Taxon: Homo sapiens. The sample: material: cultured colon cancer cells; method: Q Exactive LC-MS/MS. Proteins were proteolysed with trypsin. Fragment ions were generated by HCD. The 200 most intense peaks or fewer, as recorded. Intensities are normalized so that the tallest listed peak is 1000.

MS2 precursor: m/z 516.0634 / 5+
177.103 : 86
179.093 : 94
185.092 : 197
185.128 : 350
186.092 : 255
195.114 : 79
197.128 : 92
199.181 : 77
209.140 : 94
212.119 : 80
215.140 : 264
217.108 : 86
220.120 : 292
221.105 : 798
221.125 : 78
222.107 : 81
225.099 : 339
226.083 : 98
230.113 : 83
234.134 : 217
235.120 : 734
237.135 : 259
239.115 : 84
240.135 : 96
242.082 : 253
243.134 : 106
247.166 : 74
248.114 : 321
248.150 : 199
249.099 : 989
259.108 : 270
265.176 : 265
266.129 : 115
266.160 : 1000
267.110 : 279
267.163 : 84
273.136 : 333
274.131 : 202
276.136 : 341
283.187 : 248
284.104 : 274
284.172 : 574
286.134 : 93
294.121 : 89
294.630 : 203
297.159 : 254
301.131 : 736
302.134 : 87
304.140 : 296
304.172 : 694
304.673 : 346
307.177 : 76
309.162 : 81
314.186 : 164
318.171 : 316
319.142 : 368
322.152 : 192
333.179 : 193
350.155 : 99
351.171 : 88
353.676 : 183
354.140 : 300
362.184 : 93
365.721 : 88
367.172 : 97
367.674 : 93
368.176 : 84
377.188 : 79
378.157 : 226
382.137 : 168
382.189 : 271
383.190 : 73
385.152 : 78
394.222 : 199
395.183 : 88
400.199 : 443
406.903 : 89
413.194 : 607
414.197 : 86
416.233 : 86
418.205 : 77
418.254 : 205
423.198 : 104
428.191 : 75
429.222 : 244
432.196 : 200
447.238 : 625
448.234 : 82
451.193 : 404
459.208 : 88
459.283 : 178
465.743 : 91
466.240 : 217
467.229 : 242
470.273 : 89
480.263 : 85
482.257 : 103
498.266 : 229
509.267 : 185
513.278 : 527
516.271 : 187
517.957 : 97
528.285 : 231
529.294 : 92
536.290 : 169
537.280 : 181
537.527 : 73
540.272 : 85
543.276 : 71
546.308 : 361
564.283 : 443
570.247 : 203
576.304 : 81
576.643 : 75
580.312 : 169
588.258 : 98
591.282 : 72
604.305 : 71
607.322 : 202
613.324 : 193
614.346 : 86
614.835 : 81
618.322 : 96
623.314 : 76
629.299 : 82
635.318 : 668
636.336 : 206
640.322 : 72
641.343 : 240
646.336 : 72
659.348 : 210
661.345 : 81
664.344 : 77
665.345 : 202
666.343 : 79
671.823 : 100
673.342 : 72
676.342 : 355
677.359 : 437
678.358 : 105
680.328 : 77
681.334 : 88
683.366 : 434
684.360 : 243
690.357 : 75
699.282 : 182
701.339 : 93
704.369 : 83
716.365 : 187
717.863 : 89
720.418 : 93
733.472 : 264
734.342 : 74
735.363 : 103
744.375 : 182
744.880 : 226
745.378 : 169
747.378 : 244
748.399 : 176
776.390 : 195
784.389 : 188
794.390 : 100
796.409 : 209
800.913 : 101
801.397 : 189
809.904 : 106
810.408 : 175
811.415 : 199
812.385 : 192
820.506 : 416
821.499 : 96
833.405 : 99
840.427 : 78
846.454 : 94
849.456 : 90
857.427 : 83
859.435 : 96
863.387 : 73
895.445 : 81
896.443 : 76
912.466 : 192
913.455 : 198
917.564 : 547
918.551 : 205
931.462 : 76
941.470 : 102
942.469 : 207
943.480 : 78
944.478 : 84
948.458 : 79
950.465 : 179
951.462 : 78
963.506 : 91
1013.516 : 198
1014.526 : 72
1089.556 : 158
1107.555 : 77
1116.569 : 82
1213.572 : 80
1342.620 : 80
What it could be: {"FQHPSHELLKENGFTQHVYHK": "99%"}
Mods: none
Error: +3.3 ppm
Organism: Homo sapiens
What each peak is:
b2-NH3	259.108
y2-H2O	266.160
y2-H2O 13C	267.163
b2	276.136
y2	284.172
b3-H2O	395.183
b3	413.194
b3 13C	414.197
b7-H2O^2+	423.198
b7^2+	432.196
y3	447.238
y7-NH3^2+	448.234
y4	546.308
b11-NH3^2+	665.345
y11-NH3^2+	671.823
y11^2+	680.328
y5	683.366
b6	734.342
y12-H2O^2+	735.363
y12^2+	744.375
y12^2+ 13C	744.880
y12^2+ 13C2	745.378
y6-NH3	794.390
y13^2+	800.913
y20^3+	810.408
y6	811.415
precursor^3+	859.435
b7	863.387
y7-NH3	895.445
y7-NH3 13C	896.443
y7	912.466
y15-NH3^2+	913.455
b9	1089.556
y9	1116.569
y10-NH3	1213.572
y11-NH3	1342.620